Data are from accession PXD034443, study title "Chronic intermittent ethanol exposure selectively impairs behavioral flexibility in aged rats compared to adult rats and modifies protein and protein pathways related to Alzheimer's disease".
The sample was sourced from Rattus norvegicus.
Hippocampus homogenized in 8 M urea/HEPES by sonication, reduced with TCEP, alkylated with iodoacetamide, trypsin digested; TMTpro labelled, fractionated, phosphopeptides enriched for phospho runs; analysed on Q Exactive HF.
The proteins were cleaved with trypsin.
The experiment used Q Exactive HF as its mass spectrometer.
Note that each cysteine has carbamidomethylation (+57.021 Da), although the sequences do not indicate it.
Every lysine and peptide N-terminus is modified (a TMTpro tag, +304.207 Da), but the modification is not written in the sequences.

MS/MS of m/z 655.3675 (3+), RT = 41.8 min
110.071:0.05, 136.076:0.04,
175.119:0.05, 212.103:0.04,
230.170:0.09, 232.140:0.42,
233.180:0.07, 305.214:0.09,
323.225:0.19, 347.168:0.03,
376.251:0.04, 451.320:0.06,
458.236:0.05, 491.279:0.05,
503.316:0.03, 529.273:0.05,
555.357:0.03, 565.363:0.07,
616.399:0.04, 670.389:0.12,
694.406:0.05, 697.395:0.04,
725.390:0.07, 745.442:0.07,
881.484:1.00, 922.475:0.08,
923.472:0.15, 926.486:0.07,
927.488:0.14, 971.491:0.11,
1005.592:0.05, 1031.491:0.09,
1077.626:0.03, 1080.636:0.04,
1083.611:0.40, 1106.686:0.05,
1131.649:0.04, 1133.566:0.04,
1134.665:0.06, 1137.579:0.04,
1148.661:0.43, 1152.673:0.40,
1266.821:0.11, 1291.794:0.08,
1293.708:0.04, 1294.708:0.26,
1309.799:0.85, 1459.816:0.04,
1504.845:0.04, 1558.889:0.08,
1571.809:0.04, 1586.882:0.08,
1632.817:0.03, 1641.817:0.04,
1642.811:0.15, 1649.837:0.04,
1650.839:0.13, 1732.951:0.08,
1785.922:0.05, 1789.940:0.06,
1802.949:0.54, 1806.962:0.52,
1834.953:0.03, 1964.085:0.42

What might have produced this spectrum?
ACKDPNPIIDGR
Estimated confidence: 0.99

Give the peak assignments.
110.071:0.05 unknown, 136.076:0.04 unknown,
175.119:0.05 y1, 212.103:0.04 unknown,
230.170:0.09 unknown, 232.140:0.42 y2,
233.180:0.07 unknown, 305.214:0.09 cleaved tag,
323.225:0.19 unknown, 347.168:0.03 y3,
376.251:0.04 b1, 451.320:0.06 unknown,
458.236:0.05 unknown, 491.279:0.05 unknown,
503.316:0.03 unknown, 529.273:0.05 unknown,
555.357:0.03 unknown, 565.363:0.07 unknown,
616.399:0.04 unknown, 670.389:0.12 y6,
694.406:0.05 unknown, 697.395:0.04 unknown,
725.390:0.07 unknown, 745.442:0.07 unknown,
881.484:1.00 y8, 922.475:0.08 unknown,
923.472:0.15 unknown, 926.486:0.07 unknown,
927.488:0.14 unknown, 971.491:0.11 unknown,
1005.592:0.05 unknown, 1031.491:0.09 unknown,
1077.626:0.03 unknown, 1080.636:0.04 unknown,
1083.611:0.40 b4, 1106.686:0.05 unknown,
1131.649:0.04 unknown, 1133.566:0.04 unknown,
1134.665:0.06 unknown, 1137.579:0.04 unknown,
1148.661:0.43 unknown, 1152.673:0.40 unknown,
1266.821:0.11 unknown, 1291.794:0.08 unknown,
1293.708:0.04 unknown, 1294.708:0.26 b6,
1309.799:0.85 unknown, 1459.816:0.04 unknown,
1504.845:0.04 b8, 1558.889:0.08 unknown,
1571.809:0.04 y11-NH3, 1586.882:0.08 unknown,
1632.817:0.03 unknown, 1641.817:0.04 unknown,
1642.811:0.15 unknown, 1649.837:0.04 unknown,
1650.839:0.13 unknown, 1732.951:0.08 b10,
1785.922:0.05 unknown, 1789.940:0.06 unknown,
1802.949:0.54 unknown, 1806.962:0.52 unknown,
1834.953:0.03 unknown, 1964.085:0.42 precursor